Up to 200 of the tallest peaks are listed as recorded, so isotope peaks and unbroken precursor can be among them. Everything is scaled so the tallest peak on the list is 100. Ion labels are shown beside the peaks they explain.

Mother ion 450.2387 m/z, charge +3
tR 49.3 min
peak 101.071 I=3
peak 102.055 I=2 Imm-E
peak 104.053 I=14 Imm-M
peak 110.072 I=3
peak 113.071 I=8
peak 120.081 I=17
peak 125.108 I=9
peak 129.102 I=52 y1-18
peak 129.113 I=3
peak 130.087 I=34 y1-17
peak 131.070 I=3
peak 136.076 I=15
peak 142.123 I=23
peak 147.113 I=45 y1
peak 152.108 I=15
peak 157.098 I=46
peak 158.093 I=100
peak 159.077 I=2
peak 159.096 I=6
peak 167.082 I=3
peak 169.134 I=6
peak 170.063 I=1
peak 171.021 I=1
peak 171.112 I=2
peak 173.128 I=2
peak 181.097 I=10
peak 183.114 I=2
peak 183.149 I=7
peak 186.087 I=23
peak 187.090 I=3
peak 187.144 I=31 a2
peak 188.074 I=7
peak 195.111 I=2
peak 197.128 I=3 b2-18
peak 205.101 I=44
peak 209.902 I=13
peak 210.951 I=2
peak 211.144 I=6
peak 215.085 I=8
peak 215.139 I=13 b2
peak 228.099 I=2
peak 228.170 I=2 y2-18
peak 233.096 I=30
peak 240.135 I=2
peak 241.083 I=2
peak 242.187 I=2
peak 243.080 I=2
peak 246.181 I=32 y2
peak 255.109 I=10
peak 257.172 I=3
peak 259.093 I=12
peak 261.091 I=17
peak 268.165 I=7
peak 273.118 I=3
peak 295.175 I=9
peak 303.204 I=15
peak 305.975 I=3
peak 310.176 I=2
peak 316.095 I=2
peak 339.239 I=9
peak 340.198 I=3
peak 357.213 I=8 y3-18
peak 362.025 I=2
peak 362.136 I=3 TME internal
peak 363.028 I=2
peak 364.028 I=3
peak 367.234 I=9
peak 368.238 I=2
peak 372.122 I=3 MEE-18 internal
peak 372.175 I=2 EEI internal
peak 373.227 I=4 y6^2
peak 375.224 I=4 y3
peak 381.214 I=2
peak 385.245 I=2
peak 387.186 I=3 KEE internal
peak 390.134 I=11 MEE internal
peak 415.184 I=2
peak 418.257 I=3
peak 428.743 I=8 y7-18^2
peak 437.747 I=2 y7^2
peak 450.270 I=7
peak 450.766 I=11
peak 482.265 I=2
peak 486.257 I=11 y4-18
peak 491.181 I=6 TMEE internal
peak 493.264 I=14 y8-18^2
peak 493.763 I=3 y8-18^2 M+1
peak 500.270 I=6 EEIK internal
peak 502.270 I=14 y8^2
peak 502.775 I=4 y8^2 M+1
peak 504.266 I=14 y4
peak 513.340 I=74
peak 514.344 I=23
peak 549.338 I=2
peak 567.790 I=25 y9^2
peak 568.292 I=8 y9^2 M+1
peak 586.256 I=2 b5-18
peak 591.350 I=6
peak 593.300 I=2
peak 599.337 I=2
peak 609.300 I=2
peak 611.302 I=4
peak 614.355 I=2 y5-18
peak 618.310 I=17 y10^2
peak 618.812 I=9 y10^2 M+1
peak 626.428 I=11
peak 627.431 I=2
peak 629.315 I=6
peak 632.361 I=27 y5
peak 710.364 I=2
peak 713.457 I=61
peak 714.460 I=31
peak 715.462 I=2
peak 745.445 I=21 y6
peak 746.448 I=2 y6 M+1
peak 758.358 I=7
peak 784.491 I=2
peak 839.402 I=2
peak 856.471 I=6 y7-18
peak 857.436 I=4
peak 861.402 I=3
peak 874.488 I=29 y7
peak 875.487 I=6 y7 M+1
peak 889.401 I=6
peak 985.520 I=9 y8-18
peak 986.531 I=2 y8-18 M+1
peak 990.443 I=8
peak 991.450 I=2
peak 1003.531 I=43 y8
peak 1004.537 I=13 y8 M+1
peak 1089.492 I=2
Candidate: LTMEEIKEEVK
Estimated confidence: near certain, 99%
PTMs: none; Precursor mass error: -1.0 ppm; Source protein: Thiamine biosynthesis protein ThiH (thiH, Q185U4); Location: 104-114

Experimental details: The specimen is from Clostridioides difficile 630. The sample: strain: 630; material: spores; extract: total spore proteins, urea 8 M. The digesting enzyme was trypsin. The spectra come from Q Exactive HF, and fragmentation was by HCD.